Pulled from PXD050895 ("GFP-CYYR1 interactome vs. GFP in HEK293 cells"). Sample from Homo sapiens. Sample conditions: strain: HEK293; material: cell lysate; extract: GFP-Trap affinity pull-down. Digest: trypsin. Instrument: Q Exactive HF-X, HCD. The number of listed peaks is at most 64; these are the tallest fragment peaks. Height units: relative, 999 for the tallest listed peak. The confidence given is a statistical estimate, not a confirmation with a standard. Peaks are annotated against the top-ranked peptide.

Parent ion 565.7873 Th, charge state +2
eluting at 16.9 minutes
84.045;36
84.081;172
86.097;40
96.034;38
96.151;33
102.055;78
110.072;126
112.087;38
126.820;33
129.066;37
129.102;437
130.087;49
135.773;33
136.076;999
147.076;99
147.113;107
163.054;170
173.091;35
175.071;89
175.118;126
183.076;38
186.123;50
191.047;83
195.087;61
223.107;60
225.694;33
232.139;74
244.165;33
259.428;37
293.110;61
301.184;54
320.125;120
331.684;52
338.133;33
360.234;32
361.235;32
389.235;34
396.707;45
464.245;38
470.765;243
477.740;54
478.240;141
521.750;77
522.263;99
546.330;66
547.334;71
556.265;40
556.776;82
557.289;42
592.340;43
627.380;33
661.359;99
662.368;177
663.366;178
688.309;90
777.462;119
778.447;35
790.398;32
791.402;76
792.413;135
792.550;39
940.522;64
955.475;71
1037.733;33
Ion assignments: 147.113 [y1], 244.165 [y2], 301.184 [y3], 464.245 [y4], 592.340 [y5], 777.462 [y7], 389.235 [y7(2+)], 940.522 [y8], 470.765 [y8(2+)], 522.263 [y9(2+)], 191.047 [b2], 129.102 [y1-18], 130.087 [y1-17], 163.054 [a2], 556.776 [parent-18(2+)], 84.081 [immonium K-17], 136.076 [immonium Y]
ID: SCYGKKYGPK
Estimated probability: 0.99
Mods: none | Elemental formula: C51H79N13O14S | Calculated monoisotopic mass: 1129.5590 Da | Intensity explained: 48% | Backbone bonds with an ion: 8 of 9 | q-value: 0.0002 | Stretches of unproven order: G4-K5